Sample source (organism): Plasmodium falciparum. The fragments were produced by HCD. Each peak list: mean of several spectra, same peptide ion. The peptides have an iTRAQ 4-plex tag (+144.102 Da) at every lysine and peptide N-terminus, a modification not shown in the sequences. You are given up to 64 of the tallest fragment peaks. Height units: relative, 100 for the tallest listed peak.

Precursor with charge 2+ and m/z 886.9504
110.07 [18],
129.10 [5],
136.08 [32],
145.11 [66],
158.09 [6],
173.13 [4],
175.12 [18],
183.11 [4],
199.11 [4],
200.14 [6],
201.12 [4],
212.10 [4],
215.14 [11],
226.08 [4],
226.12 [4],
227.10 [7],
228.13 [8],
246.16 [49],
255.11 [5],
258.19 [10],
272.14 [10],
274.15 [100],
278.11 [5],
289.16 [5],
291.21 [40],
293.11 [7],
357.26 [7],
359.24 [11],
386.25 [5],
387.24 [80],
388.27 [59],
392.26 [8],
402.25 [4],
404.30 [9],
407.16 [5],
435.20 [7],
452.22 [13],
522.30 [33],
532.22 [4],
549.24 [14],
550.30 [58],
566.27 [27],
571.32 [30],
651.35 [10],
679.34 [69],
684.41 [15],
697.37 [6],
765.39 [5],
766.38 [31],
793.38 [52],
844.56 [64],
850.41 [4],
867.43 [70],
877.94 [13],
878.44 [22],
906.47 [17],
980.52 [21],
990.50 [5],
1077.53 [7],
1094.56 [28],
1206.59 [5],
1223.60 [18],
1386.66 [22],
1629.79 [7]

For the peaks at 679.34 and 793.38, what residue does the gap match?
The step is 114.04; asparagine (N) has residue mass 114.04 and matches it.

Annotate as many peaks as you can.
  175.12 y1 +R
  289.16 y2 +N
  452.22 y3 +Y
  566.27 y4 +N
  766.38 y6 +SL
  867.43 y7 +T
  980.52 y8 +I
  1223.60 y10 +EN
  1386.66 y11 +Y
  274.15 b1 +E
  387.24 b2 +I
  550.30 b3 +Y
  679.34 b4 +E
  793.38 b5 +N
  906.47 b6 +I
  158.09 y1-NH3
  272.14 y2-NH3
  435.20 y3-NH3
  549.24 y4-NH3
  850.41 y7-NH3
  1206.59 y10-NH3
  246.16 a1
  359.24 a2
  522.30 a3
  651.35 a4
  765.39 a5
  877.94 parent-H2O++
  878.44 parent-NH3++
  173.13 internal SL-CO
  183.11 internal SL-H2O
  200.14 internal NI-CO
  201.12 internal SL
  215.14 internal IT
  228.13 internal NI
  278.11 internal NY
  293.11 internal YE
  407.16 internal YEN
  136.08 imm Y
  145.11 cleaved tag

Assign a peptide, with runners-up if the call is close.
EIYENITSLNYNR
Match probability: 99%